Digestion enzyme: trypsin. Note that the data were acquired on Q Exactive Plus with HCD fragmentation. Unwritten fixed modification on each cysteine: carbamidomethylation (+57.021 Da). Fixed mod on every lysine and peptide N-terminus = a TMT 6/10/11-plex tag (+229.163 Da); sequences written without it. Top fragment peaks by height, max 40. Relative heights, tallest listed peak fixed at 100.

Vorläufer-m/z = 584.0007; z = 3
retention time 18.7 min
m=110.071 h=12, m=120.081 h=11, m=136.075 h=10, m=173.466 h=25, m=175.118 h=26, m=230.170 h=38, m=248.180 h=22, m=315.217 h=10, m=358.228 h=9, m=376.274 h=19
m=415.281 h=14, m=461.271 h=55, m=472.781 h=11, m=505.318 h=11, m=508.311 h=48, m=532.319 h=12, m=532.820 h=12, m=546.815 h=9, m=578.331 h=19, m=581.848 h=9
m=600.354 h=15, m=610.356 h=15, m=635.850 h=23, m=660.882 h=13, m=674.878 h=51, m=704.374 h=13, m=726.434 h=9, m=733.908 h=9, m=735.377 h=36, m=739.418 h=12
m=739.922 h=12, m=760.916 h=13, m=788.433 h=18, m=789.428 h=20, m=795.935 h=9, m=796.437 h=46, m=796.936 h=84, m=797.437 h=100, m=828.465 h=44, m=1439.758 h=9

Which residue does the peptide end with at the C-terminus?
R, that is, arginine.

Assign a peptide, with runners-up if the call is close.
IKEADFGEINR (0.99)

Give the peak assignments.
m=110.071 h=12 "unassigned", m=120.081 h=11 "imm. F", m=136.075 h=10 "unassigned", m=173.466 h=25 "unassigned", m=175.118 h=26 "y1", m=230.170 h=38 "tag ion", m=248.180 h=22 "unassigned", m=315.217 h=10 "unassigned", m=358.228 h=9 "unassigned", m=376.274 h=19 "unassigned"
m=415.281 h=14 "b3^2", m=461.271 h=55 "unassigned", m=472.781 h=11 "unassigned", m=505.318 h=11 "unassigned", m=508.311 h=48 "b5^2", m=532.319 h=12 "unassigned", m=532.820 h=12 "unassigned", m=546.815 h=9 "unassigned", m=578.331 h=19 "prec-NH3^3", m=581.848 h=9 "b6^2"
m=600.354 h=15 "unassigned", m=610.356 h=15 "b7^2", m=635.850 h=23 "unassigned", m=660.882 h=13 "unassigned", m=674.878 h=51 "b8^2", m=704.374 h=13 "y10^2", m=726.434 h=9 "unassigned", m=733.908 h=9 "unassigned", m=735.377 h=36 "y6", m=739.418 h=12 "unassigned"
m=739.922 h=12 "unassigned", m=760.916 h=13 "unassigned", m=788.433 h=18 "b10^2", m=789.428 h=20 "unassigned", m=795.935 h=9 "unassigned", m=796.437 h=46 "unassigned", m=796.936 h=84 "unassigned", m=797.437 h=100 "unassigned", m=828.465 h=44 "unassigned", m=1439.758 h=9 "unassigned"

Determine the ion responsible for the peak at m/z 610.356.
The ion at m/z 610.356 is b7^2, corresponding to the first 7 residues (IKEADFG), charge 2+.

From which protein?
TOG domain-containing protein (CTHT_0020330, G0S3A7, Chaetomium thermophilum), residues 319 to 329.